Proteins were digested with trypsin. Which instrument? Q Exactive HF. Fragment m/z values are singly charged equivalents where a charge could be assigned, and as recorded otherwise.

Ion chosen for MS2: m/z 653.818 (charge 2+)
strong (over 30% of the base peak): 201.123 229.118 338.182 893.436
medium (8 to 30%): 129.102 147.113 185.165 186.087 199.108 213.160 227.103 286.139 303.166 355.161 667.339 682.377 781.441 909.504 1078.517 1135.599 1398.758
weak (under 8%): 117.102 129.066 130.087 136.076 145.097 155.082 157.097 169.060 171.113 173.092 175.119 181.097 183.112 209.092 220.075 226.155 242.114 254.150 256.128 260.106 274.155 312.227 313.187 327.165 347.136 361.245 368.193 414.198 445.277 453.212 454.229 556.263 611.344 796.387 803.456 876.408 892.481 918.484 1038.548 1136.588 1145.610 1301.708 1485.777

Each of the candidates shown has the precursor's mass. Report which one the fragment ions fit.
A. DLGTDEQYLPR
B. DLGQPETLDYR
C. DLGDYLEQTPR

Option B: DLGQPETLDYR.

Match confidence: 99%
Peak assignments:
136.076 immonium Y
171.113 internal LG
175.119 y1
186.087 internal GQ
199.108 internal PE-CO
201.123 a2
209.092 internal PE-H2O
227.103 internal PE
229.118 b2
286.139 b3
338.182 y2
355.161 internal QPE
414.198 b4
453.212 y3
556.263 internal PETLD
667.339 y5
796.387 y6
876.408 y7-NH3
893.436 y7
1078.517 y9